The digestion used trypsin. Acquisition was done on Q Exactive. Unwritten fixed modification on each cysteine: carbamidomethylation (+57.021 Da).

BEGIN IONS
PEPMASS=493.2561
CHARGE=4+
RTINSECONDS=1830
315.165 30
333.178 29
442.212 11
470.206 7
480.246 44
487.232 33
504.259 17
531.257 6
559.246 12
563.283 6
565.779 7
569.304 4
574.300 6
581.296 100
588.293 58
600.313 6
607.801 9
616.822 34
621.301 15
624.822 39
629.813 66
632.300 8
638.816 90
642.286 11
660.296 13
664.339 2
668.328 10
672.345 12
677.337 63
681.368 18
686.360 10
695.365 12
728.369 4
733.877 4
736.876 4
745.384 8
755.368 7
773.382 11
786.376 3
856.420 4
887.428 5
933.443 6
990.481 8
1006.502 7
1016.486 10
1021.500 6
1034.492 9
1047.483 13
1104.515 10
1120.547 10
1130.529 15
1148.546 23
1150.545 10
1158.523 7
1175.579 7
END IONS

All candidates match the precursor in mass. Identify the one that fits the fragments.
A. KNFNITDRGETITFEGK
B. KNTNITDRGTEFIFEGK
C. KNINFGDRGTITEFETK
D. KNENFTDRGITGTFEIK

A, which is KNFNITDRGETITFEGK. Per candidate, the matched b and y ions number 11 for A, 3 for B, 1 for C and 3 for D.

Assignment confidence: near certain
Peaks accounted for: 333.178 -> y3+ | 480.246 -> y4+ | 581.296 -> y5+ | 569.304 -> y10++ | 677.337 -> y12++ | 733.877 -> y13++ | 504.259 -> b4+ | 1175.579 -> b10+ | 588.293 -> b10++ | 638.816 -> b11++ | 695.365 -> b12++ | 315.165 -> y3-H2O+ | 563.283 -> y5-H2O+ | 1120.547 -> y10-NH3+ | 668.328 -> y12-H2O++ | 487.232 -> b4-NH3+ | 600.313 -> b5-NH3+ | 629.813 -> b11-H2O++ | 686.360 -> b12-H2O++ | 736.876 -> b13-H2O++